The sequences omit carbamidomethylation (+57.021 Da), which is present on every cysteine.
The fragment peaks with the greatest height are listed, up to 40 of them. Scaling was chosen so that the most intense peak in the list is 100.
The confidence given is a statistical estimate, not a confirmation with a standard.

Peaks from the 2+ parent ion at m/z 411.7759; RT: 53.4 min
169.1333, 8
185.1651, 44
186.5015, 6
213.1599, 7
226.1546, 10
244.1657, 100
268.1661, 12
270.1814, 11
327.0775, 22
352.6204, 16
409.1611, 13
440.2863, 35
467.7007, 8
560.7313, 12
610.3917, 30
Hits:
- IVGIPVPK 99%
Calculated mass: 821.5375 Da
Explained intensity: 75%
Bond coverage: 4 of 7
Organism: Mus musculus
Measured neutral mass: 821.537 Da
Order taken from the database: I1-V2, P5-V6, P7-K8
What each peak is:
y_2: 244.1657
y_4: 440.2863
y_6: 610.3917
b_2: 213.1599
b_3: 270.1814
y_2-H2O: 226.1546
a_2: 185.1651
int. GIP: 268.1661

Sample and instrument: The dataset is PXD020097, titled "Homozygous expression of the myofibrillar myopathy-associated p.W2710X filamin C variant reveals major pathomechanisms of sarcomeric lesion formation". Sample: Mus musculus. Conditions of this sample: material: soleus muscle fiber sarcoplasm, laser-microdissected; extract: tryptic digest. The proteins were cleaved with trypsin. Spectra were acquired on Q Exactive.